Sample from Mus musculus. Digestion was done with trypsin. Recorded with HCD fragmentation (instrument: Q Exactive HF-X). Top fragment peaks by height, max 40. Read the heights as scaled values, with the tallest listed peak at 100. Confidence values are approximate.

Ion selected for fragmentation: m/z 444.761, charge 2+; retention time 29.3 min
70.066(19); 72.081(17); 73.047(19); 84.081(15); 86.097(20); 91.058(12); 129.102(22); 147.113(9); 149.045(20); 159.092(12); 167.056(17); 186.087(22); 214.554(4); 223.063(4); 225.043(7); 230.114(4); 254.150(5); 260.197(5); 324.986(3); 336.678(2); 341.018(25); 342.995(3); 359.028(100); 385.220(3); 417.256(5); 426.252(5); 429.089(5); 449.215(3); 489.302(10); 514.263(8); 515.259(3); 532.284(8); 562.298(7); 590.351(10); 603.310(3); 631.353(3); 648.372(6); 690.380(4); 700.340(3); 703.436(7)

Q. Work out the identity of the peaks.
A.
mz,ion
84.081,Imm-K-NH3
86.097,Imm-L/I
129.102,y1-H2O
147.113,y1
186.087,b2
260.197,y2
489.302,y4
590.351,y5
703.436,y6

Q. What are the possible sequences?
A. ANLTTQLK
Confidence: very high